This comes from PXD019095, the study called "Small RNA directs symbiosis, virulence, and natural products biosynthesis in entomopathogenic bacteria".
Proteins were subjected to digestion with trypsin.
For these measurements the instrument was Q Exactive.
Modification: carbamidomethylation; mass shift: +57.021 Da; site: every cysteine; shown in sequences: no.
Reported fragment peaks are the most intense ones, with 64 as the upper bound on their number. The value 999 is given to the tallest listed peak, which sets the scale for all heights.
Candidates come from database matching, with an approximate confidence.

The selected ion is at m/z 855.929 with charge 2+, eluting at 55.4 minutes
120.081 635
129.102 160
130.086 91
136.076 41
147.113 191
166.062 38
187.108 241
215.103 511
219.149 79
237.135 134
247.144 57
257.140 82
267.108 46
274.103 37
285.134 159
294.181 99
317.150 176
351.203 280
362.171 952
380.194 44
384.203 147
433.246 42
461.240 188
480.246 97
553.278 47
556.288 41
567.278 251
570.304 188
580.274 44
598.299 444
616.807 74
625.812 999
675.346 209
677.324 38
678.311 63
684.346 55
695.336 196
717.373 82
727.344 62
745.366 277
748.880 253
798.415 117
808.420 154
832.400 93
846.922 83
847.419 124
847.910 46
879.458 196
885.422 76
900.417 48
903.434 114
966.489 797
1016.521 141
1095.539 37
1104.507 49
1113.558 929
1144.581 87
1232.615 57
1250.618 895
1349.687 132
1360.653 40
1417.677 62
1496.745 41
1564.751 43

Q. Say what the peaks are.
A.
147.113,y1
294.181,y2
351.203,y3
480.246,y4
567.278,y5
695.336,y6
808.420,y7
879.458,y8
966.489,y9
1113.558,y10
1250.618,y11
625.812,y11^2
1349.687,y12
675.346,y12^2
1496.745,y13
748.880,y13^2
798.415,y14^2
215.103,b2
362.171,b3
461.240,b4
598.299,b5
745.366,b6
832.400,b7
903.434,b8
1016.521,b9
1144.581,b10
1360.653,b12
1417.677,b13
1564.751,b14
129.102,y1-18
130.086,y1-17
677.324,y6-18
678.311,y6-17
1095.539,y10-18
1232.615,y11-18
616.807,y11-18^2
885.422,b8-18
187.108,a2
433.246,a4
570.304,a5
717.373,a6
846.922,precursor-18^2
847.419,precursor-17^2
219.149,int VF-28
237.135,int VH
247.144,int VF
257.140,int HF-28
274.103,int SEG
285.134,int HF
384.203,int FVH
120.081,imm(F)
847.910,precursor-17^2 M+1

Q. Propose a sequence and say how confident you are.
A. DVFVHFSAIQSEGFK [0.99]

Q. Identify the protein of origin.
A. Cold shock protein (cspC, Q7N3D4), residues 28 to 42.

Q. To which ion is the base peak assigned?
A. What appears at m/z 625.812 is y11^2, namely the last 11 residues (HFSAIQSEGFK), charge 2+.

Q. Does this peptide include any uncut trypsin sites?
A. No missed sites.

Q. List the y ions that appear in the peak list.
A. y1, y2, y3, y4, y5, y6, y7, y8, y9, y10, y11, y12, y13 and y14.